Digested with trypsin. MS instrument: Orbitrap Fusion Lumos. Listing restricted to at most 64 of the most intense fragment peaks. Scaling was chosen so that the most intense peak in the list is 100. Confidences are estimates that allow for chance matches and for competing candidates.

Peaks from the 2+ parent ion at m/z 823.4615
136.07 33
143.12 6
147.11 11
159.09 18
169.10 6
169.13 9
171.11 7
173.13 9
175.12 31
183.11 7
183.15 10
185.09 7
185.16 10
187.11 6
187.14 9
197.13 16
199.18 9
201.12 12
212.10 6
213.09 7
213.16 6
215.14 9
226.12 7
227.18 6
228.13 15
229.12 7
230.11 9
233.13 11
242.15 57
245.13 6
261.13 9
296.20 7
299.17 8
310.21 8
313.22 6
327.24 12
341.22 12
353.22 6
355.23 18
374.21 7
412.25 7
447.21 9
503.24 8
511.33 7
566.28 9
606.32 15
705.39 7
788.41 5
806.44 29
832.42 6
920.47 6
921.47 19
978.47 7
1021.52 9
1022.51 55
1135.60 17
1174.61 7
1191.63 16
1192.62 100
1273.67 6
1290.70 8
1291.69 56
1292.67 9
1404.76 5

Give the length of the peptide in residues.
Peptide length = 17 residues.

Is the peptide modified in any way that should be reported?
Yes; deamidation on N9.

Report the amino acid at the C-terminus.
Residue: arginine (R).

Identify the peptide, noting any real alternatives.
* GALIVGITN(deam)TVGSSISR [0.99]

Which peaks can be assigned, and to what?
175.12 → y1
606.32 → y6
705.39 → y7
806.44 → y8
921.47 → y9
1022.51 → y10
1135.60 → y11
1192.62 → y12
1291.69 → y13
1404.76 → y14
242.15 → b3
355.23 → b4
511.33 → b6
245.13 → y2-NH3
503.24 → y10-NH3²⁺
1174.61 → y12-H2O
1273.67 → y13-H2O
327.24 → a4
143.12 → int(GI-CO)
171.11 → int(GI)
173.13 → int(TV-CO)
183.11 → int(TV-H2O)
185.16 → int(IV-CO)
187.14 → int(IT-CO)
197.13 → int(IT-H2O)
199.18 → int(LI-CO)
201.12 → int(TV)
213.16 → int(IV)
215.14 → int(IT)
227.18 → int(LI)